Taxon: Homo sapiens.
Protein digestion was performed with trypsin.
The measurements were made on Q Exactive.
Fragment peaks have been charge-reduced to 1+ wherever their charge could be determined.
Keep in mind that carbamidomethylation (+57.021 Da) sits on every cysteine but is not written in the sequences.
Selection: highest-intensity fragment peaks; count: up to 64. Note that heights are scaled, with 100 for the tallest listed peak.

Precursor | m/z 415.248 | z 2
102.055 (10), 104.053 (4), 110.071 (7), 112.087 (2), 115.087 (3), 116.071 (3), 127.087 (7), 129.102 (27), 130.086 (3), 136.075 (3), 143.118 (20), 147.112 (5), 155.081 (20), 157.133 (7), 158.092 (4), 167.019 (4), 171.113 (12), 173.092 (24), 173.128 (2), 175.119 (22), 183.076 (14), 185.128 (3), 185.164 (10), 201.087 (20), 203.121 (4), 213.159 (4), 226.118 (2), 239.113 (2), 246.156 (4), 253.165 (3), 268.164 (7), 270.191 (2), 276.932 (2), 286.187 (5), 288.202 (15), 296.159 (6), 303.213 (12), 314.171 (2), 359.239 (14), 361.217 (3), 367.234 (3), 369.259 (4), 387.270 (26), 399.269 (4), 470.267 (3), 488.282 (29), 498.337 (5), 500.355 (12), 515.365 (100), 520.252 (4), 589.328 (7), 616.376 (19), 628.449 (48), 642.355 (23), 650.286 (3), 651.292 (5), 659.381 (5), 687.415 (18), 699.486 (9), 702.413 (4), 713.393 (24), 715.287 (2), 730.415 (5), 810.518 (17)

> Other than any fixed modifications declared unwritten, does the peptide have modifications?
Yes, specifically carbamylation on K3.

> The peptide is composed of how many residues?
A total of 7 residues.

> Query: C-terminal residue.
Arginine, written R.

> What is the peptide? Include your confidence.
VAK(+43.01)EIAR
Confidence: 85%
Competing matches: anything else - 15%

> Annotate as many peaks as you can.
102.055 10 immonium E
104.053 4 none
110.071 7 none
112.087 2 immonium R-NH3
115.087 3 none
116.071 3 none
127.087 7 none
129.102 27 none
130.086 3 none
136.075 3 none
143.118 20 a2
147.112 5 none
155.081 20 none
157.133 7 none
158.092 4 y1-NH3
167.019 4 none
171.113 12 b2
173.092 24 none
173.128 2 none
175.119 22 y1
183.076 14 none
185.128 3 none
185.164 10 none
201.087 20 none
203.121 4 none
213.159 4 none
226.118 2 none
239.113 2 none
246.156 4 y2
253.165 3 none
268.164 7 none
270.191 2 none
276.932 2 none
286.187 5 none
288.202 15 none
296.159 6 int EIA-H2O
303.213 12 none
314.171 2 int EIA
359.239 14 y3
361.217 3 none
367.234 3 none
369.259 4 none
387.270 26 none
399.269 4 none
470.267 3 y4-H2O
488.282 29 y4
498.337 5 none
500.355 12 none
515.365 100 none
520.252 4 none
589.328 7 none
616.376 19 none
628.449 48 none
642.355 23 y5-NH3
650.286 3 none
651.292 5 none
659.381 5 y5
687.415 18 none
699.486 9 none
702.413 4 none
713.393 24 y6-NH3
715.287 2 none
730.415 5 y6
810.518 17 none